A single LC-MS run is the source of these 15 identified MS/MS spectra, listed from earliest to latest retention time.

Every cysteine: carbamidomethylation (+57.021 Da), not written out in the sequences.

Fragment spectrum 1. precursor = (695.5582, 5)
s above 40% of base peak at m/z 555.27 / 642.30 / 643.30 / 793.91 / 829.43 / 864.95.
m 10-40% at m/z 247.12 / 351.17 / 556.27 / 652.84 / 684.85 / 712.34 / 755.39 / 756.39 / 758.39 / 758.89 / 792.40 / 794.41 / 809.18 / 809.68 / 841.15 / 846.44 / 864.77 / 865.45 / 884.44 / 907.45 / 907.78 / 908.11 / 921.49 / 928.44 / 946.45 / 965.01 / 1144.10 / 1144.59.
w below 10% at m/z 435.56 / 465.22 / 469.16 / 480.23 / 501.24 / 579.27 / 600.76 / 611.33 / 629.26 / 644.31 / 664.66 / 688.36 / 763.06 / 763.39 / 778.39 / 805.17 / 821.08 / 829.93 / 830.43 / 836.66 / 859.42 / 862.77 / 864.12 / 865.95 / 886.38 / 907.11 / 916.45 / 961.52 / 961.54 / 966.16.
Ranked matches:
1. IQEHAGSYTNVYIKQVKTGITEEEISGFFGK: highly likely
Precursor error: +0.9 ppm
Peak identities: y3 (351.17) | y5 (555.27) | y5 M+1 (556.27) | b5 (579.27) | b11²⁺ (600.76) | y6 (642.30) | y6 M+1 (643.30) | y7 (755.39) | y7 M+1 (756.39) | y20³⁺ (758.89) | y22³⁺ (829.93) | y8 (884.44) | b8 (886.38) | b16-H2O²⁺ or b24³⁺ (907.45) | b16²⁺ (916.45)

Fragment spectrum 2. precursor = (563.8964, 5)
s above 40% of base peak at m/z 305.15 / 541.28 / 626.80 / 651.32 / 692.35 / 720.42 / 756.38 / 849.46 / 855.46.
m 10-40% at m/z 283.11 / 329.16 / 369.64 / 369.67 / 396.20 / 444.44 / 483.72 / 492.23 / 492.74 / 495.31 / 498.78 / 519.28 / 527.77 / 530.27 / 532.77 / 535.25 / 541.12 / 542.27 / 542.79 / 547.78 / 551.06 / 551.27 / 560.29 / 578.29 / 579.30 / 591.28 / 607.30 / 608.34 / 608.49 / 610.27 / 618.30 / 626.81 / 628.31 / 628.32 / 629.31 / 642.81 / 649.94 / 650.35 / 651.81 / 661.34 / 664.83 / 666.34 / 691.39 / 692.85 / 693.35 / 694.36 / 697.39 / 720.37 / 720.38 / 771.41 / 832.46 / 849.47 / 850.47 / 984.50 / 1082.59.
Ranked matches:
1. EAEIKNGRLAMIGMFGLEVQSHVTGK: highly likely
Precursor error: -2.3 ppm
Peak identities: y3 (305.15) | y9²⁺ (492.74) | y15³⁺ (535.25) | y5 (541.28) | prec-H2O⁵⁺ (560.29) | b11²⁺ (607.30) | y6-H2O (610.27) | y6 (628.32) | y12²⁺ (651.32) | b13²⁺ (692.85) | y7 (756.38) | y8 (855.46) | y9 (984.50) | b10 (1082.59)

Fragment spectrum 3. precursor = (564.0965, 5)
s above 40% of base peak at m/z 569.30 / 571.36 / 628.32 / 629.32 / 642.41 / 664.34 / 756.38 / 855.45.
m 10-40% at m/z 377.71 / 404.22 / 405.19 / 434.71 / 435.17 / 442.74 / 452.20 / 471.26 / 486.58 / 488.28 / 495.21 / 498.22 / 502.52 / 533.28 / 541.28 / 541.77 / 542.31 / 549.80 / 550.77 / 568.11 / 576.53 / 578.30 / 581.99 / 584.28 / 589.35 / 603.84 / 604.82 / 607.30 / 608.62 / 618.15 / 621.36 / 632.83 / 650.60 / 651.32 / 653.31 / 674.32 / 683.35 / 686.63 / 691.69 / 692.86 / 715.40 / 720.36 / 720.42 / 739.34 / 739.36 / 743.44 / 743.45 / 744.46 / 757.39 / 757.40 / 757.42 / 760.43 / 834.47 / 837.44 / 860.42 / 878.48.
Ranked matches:
1. EAEIKNGRLAMNGMFGLEVQSHVTGK: highly likely
Precursor error: +12.5 ppm
Peak identities: y4 (404.22) | y5 (541.28) | b10²⁺ (541.77) | b5 (571.36) | b11²⁺ (607.30) | y6 (628.32) | y6 M+1 (629.32) | b12²⁺ (664.34) | b13²⁺ (692.86) | y7-NH3 (739.36) | y7 (756.38) | y7 M+1 (757.39) | y8-H2O (837.44) | y8 (855.45) | b16²⁺ (860.42)

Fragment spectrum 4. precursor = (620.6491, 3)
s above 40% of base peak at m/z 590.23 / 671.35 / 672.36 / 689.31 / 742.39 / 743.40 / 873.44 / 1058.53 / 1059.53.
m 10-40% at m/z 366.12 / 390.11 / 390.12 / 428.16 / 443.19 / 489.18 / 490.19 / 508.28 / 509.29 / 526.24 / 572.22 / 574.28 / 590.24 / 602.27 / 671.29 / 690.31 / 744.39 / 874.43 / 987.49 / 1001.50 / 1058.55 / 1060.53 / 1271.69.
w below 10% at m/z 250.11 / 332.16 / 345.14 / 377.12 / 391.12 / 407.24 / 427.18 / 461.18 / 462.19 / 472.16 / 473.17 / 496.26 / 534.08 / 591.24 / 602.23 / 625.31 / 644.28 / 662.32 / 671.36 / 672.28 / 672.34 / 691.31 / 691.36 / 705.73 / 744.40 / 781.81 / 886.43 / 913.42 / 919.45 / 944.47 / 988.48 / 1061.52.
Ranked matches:
1. TVNQM(ox)VIGGAMAYTFLK: almost certain
Precursor error: -3.6 ppm
Peak identities: y3 (407.24) | b4 (443.19) | y8²⁺ (473.17) | y4 (508.28) | b5-H2O (572.22) | b5 (590.23) | y5 (671.35) | b6 (689.31) | b6 M+1 (690.31) | y6 (742.39) | y6 M+1 (743.40) | y7 (873.44) | y7 M+1 (874.43) | y8 (944.47) | b10 (987.49) | b10 M+1 (988.48) | y9 (1001.50) | y10 (1058.53)

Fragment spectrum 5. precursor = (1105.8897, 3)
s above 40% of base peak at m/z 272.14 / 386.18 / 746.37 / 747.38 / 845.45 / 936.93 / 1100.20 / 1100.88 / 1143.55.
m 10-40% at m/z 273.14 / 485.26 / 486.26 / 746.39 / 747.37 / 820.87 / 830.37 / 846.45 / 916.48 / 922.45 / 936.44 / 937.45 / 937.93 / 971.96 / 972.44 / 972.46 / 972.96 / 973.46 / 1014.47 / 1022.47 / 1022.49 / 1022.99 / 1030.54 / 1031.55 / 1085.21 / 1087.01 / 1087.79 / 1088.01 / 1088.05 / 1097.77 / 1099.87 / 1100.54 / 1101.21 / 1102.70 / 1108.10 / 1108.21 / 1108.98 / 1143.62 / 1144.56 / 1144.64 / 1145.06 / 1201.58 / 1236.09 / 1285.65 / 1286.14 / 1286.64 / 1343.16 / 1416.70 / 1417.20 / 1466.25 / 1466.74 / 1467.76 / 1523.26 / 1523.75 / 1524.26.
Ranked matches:
1. AAEYM(ox)THAPLGSLNSVGGVATEINAVNFVNPR: highly likely
Precursor error: +3.6 ppm
Peak identities: y2 or b3 (272.14) | y3 (386.18) | y4 (485.26) | y6 (746.37) | b16²⁺ (830.37) | y7 (845.45) | y7 M+1 (846.45) | y8 (916.48) | y18²⁺ (922.45) | b19²⁺ (936.93) | b20²⁺ (971.96) | b21²⁺ (1022.99) | y9 (1030.54) | y9 M+1 (1031.55) | b22²⁺ (1087.01) | prec-H2O³⁺ (1100.20) | y22²⁺ (1108.10) | y10 (1143.62) | b25²⁺ (1236.09) | b26²⁺ (1285.65)

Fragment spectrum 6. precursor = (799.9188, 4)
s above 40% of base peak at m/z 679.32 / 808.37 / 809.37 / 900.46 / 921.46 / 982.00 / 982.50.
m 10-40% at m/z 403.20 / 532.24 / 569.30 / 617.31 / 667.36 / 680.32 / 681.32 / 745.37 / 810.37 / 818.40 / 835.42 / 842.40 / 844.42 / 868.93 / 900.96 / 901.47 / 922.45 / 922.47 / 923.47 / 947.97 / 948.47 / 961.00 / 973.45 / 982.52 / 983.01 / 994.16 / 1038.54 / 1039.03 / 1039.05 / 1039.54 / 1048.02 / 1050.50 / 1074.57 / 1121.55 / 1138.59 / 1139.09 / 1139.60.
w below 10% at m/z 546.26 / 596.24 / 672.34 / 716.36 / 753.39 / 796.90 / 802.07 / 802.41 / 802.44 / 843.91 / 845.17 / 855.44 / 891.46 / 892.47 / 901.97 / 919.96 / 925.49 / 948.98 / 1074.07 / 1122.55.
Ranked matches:
1. NILDIDEKIRSSQSSLYLAELEFENAAK: highly likely
Precursor error: +5.0 ppm
Peak identities: y4 (403.20) | y5 (532.24) | b5 (569.30) | b6-NH3 (667.36) | y6 (679.32) | y6 M+1 (680.32) | y7 (808.37) | y7 M+1 (809.37) | b15²⁺ (844.42) | b16²⁺ (900.46) | y8 (921.46) | y8 M+1 (922.45) | b17²⁺ (982.00) | y18²⁺ or b26³⁺ (994.16) | b18²⁺ (1038.54) | y9 (1050.50) | b19²⁺ (1074.57) | y10 (1121.55) | y10 M+1 (1122.55) | b20²⁺ (1139.09)

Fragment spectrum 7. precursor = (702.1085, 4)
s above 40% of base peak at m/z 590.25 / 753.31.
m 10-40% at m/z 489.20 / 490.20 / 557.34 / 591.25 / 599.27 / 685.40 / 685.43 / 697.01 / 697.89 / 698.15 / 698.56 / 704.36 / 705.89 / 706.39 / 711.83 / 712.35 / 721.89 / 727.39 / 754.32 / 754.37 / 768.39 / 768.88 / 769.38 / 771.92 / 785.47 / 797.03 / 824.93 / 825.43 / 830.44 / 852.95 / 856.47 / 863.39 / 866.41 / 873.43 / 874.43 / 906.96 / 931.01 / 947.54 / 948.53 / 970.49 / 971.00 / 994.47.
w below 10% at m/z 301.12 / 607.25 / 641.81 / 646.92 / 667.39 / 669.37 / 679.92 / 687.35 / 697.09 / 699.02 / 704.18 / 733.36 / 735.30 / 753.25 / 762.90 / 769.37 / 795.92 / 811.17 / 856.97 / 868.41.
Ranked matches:
1. ALGKYKIICMEDLIYQLYTCGPR: highly likely
Precursor error: -0.5 ppm
Peak identities: y4 (489.20) | y5 (590.25) | y5 M+1 (591.25) | b12²⁺ (711.83) | y6-H2O (735.30) | y6 (753.31) | y6 M+1 (754.32) | b13²⁺ (768.88) | b14²⁺ (824.93) | y7 (866.41) | b16²⁺ (970.49) | y8 (994.47)

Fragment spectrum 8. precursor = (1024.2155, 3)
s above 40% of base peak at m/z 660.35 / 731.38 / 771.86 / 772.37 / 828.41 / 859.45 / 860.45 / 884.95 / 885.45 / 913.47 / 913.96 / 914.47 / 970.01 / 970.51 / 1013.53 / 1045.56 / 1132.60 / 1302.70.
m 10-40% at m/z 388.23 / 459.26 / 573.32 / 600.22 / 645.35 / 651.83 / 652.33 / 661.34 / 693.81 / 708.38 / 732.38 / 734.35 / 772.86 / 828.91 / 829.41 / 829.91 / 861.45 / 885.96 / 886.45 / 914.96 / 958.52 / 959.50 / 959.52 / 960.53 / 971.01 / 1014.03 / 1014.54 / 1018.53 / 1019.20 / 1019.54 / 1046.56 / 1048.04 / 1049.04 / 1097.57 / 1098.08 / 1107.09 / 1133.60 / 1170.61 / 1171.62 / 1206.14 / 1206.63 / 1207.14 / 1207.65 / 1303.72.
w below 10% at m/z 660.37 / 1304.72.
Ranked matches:
1. RLEVFYQAYDTVGLIGLSSVQASNAQLK: almost certain
Precursor error: +3.6 ppm
Peak identities: y3 (388.23) | y4 (459.26) | y5 (573.32) | b5 (645.35) | y13²⁺ (651.83) | y6 (660.35) | b11²⁺ (693.81) | y14²⁺ (708.38) | y7 (731.38) | y7 M+1 (732.38) | b13²⁺ (772.37) | b14²⁺ (828.41) | y8 (859.45) | y8 M+1 (860.45) | b15²⁺ (885.45) | b16²⁺ (913.47) | y9 (958.52) | y9 M+1 (959.50) | b17²⁺ (970.51) | b18²⁺ (1013.53) | prec-H2O³⁺ (1018.53) | y10 (1045.56) | y10 M+1 (1046.56) | b19-H2O²⁺ (1048.04) | b20-H2O²⁺ (1097.57) | y11 (1132.60) | y11 M+1 (1133.60) | b9 or b21²⁺ (1170.61) | b22²⁺ (1206.63) | y13 (1302.70) | y13 M+1 (1303.72)

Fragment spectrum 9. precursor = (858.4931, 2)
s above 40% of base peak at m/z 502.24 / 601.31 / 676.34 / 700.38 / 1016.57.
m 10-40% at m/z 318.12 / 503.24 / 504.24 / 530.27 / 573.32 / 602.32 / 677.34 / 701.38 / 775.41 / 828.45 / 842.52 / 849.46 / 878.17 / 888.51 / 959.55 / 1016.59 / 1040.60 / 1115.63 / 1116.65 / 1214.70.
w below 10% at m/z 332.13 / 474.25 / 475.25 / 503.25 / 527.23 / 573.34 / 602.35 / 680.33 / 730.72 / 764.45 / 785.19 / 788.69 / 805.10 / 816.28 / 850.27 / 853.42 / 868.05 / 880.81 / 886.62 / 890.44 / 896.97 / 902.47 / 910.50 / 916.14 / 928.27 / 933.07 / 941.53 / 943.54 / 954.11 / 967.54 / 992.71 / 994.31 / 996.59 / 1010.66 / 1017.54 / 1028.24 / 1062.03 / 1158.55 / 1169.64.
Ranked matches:
1. VAM(ox)LAVVGALVPDFLGK: almost certain
Precursor error: +1.4 ppm
Peak identities: b3 (318.12) | a5 (474.25) | b5 (502.24) | b5 M+1 (503.24) | a6 (573.32) | b6 (601.31) | b6 M+1 (602.32) | y6 (676.34) | y6 M+1 (677.34) | b7 (700.38) | b7 M+1 (701.38) | y7 (775.41) | b9 (828.45) | prec-H2O²⁺ (849.46) | y8 (888.51) | b10 (941.53) | y9 (959.55) | y10 (1016.57) | b11 (1040.60) | y11 (1115.63) | y11 M+1 (1116.65) | y12 (1214.70)

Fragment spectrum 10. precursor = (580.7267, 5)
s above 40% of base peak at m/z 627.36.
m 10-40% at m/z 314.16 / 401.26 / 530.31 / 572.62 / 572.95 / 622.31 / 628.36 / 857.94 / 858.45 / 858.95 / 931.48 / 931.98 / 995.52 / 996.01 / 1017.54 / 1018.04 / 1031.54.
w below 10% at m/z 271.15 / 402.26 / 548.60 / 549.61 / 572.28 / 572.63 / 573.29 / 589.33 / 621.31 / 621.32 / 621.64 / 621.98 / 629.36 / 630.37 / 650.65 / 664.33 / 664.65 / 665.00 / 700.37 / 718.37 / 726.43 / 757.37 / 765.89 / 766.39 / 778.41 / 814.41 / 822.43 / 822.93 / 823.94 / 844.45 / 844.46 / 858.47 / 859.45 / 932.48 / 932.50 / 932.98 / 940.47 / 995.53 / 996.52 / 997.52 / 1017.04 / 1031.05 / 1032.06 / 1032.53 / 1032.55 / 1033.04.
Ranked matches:
1. FRVSEVFHGRLAMLAFAGALVPELLR: almost certain
Precursor error: -2.9 ppm
Peak identities: y5²⁺ (314.16) | y3 (401.26) | y3 M+1 (402.26) | y4 (530.31) | b15³⁺ (572.62) | y5 (627.36) | y5 M+1 (628.36) | b6 (718.37) | y6 (726.43) | b13²⁺ (765.89) | b15²⁺ (858.45) | b16²⁺ (931.98) | b18²⁺ (996.01) | y19²⁺ (1018.04) | b19²⁺ (1031.05)

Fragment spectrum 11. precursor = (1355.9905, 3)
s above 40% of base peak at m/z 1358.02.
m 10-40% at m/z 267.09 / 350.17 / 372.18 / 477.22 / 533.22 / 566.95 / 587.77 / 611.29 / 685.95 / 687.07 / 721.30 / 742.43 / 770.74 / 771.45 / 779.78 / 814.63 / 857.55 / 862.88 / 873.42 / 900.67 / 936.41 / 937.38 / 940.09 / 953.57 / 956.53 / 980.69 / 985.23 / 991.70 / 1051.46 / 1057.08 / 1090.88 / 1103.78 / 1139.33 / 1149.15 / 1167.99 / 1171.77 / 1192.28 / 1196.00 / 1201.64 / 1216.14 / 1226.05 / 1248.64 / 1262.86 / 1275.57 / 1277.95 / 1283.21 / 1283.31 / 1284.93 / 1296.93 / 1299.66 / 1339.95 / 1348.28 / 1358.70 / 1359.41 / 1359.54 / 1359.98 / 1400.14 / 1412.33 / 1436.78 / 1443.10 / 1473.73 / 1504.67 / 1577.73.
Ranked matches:
1. GNWSLYSENPDSLTHVFGTASGAGTAVLTFLGGFHPETK: highly likely
Precursor error: -1.2 ppm
Peak identities: y10²⁺ (566.95) | y5 (611.29) | b6 (721.30) | y17²⁺ (873.42) | b8 (937.38) | b9 (1051.46) | b24-H2O²⁺ (1216.14) | b25²⁺ (1275.57) | y27²⁺ (1358.70)

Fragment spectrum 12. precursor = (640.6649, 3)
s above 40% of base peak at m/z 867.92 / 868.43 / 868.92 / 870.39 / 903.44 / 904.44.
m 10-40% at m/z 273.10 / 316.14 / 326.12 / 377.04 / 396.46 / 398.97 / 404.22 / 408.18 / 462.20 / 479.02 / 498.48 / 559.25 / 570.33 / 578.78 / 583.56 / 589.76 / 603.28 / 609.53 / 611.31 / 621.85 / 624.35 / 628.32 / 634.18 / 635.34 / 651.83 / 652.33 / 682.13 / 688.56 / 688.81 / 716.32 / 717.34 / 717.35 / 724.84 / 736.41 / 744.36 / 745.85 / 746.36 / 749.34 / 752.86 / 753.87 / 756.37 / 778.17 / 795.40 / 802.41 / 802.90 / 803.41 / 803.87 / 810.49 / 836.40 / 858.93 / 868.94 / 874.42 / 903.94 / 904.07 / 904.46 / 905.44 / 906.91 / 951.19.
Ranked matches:
1. LAMLCM(ox)VGCIVPELLGK: highly likely
Precursor error: -1.2 ppm
Peak identities: b3 (316.14) | y5 (559.25) | b6 (736.41) | b13²⁺ (745.85) | b14²⁺ (802.41) | b15²⁺ (858.93) | y15²⁺ or y8 (868.43) | y16²⁺ (904.44)

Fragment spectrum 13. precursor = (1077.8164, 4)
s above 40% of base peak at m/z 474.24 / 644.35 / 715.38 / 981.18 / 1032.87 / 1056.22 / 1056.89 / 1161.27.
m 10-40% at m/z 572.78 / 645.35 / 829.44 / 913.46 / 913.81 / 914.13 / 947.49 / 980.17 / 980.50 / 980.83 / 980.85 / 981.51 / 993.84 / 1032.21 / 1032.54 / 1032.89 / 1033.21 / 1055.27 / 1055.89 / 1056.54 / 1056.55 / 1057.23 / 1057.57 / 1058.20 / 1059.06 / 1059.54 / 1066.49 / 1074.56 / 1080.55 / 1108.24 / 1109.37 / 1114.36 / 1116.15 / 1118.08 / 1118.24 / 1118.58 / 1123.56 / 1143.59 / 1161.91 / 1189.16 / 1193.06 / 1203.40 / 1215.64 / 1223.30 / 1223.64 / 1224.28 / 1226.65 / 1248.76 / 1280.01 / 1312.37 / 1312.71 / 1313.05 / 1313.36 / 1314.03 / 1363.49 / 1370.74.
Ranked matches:
1. LRECELIHGRWAM(ox)LFVLGALVGEAVTGVAWQNAGLVEAR: highly likely
Precursor error: -2.2 ppm
Peak identities: y4 (474.24) | y6 (644.35) | y6 M+1 (645.35) | y7 (715.38) | y8 (829.44) | y21²⁺ (1056.22) | y10 (1143.59) | y13 (1370.74)

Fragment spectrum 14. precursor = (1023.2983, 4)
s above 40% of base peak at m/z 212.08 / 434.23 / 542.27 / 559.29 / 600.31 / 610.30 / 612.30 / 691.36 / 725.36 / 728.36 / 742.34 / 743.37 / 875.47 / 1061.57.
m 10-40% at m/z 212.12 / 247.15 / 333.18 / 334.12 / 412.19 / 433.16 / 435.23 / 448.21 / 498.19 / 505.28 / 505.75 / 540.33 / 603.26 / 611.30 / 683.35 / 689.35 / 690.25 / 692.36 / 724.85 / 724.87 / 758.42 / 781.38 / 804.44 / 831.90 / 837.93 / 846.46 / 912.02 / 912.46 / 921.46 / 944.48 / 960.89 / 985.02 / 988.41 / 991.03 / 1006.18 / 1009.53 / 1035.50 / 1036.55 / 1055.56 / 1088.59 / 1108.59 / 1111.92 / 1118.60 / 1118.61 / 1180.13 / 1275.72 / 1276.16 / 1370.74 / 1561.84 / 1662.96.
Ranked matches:
1. LNGEGTGLPLGINDPILFWVM(ox)LTVFTTIWALWATSVK: highly likely
Precursor error: -1.2 ppm
Peak identities: y3 (333.18) | y4 (434.23) | y4 M+1 (435.23) | y5 (505.28) | y12²⁺ (689.35) | y6 (691.36) | y6 M+1 (692.36) | b8 (742.34) | b16²⁺ (781.38) | y7 (804.44) | y8 (875.47) | b11 (1009.53) | y9 (1061.57) | b21-H2O²⁺ (1118.60) | y11 (1275.72) | y23²⁺ (1370.74) | b16 (1561.84)

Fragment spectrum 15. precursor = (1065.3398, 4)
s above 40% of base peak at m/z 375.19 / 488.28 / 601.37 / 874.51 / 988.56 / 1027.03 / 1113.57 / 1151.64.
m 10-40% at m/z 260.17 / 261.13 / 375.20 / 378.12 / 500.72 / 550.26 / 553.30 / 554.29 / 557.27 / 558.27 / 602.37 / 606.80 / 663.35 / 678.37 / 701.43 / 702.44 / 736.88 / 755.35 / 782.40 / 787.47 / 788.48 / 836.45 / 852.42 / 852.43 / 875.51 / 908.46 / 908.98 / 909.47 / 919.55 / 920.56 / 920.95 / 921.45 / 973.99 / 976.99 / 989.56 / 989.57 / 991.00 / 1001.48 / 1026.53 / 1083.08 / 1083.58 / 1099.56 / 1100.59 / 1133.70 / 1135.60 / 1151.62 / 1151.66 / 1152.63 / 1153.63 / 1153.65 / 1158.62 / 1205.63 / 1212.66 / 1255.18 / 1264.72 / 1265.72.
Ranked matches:
1. VLPGWGTAGIM(ox)LIFM(ox)TLFAIFLTIILEIYNSSVILDIK: highly likely
Precursor error: -4.4 ppm
Peak identities: y2 (260.17) | y3 (375.19) | y4 (488.28) | b5 (553.30) | y5 (601.37) | y5 M+1 (602.37) | b8 (782.40) | y7 (787.47) | y8 (874.51) | y8 M+1 (875.51) | y9 (988.56) | y9 M+1 (989.56) | b19²⁺ (1027.03) | b20²⁺ (1083.58) | b11 (1099.56) | y10 (1151.64) | b12 (1212.66) | y11 (1264.72)

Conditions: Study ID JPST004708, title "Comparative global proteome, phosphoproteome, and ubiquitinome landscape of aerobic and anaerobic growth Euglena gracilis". Organism(s): Euglena gracilis. Protein digestion was performed with trypsin. Fragments were measured at unit resolution, so match them within 0.5 m/z.